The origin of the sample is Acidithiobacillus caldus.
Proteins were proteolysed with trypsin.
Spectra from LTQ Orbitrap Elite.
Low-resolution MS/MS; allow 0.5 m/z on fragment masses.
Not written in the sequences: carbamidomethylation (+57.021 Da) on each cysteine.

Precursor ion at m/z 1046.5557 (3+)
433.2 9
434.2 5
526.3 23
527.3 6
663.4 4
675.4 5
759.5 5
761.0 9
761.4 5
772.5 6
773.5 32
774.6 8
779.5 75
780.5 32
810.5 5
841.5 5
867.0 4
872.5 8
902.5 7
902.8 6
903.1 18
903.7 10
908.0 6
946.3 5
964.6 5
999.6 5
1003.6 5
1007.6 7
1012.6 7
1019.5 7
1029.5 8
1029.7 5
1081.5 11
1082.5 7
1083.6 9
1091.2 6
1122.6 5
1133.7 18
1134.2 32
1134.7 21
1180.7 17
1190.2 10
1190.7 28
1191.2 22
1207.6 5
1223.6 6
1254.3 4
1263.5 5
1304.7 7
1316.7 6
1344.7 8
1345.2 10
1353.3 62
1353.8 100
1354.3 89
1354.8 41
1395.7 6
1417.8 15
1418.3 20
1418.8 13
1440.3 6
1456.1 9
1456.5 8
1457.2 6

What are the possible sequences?
FGVEPTQIADYLALVGDKVDNIPGVPGAGPK 99%

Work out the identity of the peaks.
y6 = 526.3, y9 = 779.5, y16++ = 761.0, y17++ = 810.5, y18++ = 867.0, y23++ = 1133.7, y24++ = 1190.2, y25++ = 1254.3, y26++ = 1304.7, y27++ = 1353.3, y28++ = 1417.8, b4 = 433.2, b7 = 759.5, b8 = 872.5, b12-H2O = 1316.7, y27-NH3++ or y27-H2O++ = 1344.7, y6 isotope = 527.3, y9 isotope = 780.5

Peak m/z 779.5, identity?
The ion y9 gives the peak at m/z 779.5; it corresponds to the last 9 residues (PGVPGAGPK), charge 1+.